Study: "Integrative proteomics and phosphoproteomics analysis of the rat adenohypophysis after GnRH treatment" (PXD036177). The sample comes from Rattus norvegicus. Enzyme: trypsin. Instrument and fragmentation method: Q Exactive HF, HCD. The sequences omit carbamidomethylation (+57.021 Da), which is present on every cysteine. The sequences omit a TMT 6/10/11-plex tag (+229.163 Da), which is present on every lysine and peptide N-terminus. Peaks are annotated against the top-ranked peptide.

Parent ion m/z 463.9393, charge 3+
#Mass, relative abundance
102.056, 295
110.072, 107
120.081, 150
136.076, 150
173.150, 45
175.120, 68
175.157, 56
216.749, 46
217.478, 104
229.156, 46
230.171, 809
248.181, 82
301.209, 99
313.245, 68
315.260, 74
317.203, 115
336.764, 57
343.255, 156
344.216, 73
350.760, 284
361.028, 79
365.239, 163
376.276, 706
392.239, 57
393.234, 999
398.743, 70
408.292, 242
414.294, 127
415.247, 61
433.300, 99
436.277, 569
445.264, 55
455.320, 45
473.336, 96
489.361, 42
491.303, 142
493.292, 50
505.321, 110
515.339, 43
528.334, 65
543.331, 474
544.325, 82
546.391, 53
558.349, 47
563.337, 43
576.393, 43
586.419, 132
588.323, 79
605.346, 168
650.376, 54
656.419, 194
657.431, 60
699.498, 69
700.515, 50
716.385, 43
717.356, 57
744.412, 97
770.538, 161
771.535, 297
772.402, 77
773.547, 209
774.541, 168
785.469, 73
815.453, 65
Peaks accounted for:
376.276	y1 +K
491.303	y2 +D
605.346	y3 +N
301.209	b1 +A
414.294	b2 +L
543.331	b3 +E
656.419	b4 +L
785.469	b5 +E
588.323	y3-17
716.385	y4-18
717.356	y4-17
515.339	a3
102.056	Imm-E
230.171	cleaved tag
Putative peptide: ALELENDK
Certainty: 99%
Mods: only the fixed ones | Calculated mass: 1388.7917 Da | Precursor mass error: +3.1 ppm | From protein: Lamin B2 (Lmnb2, D3ZLC1) | Protein positions: 62-69 | Protein's organism: Rattus norvegicus | Stretches of unproven order: none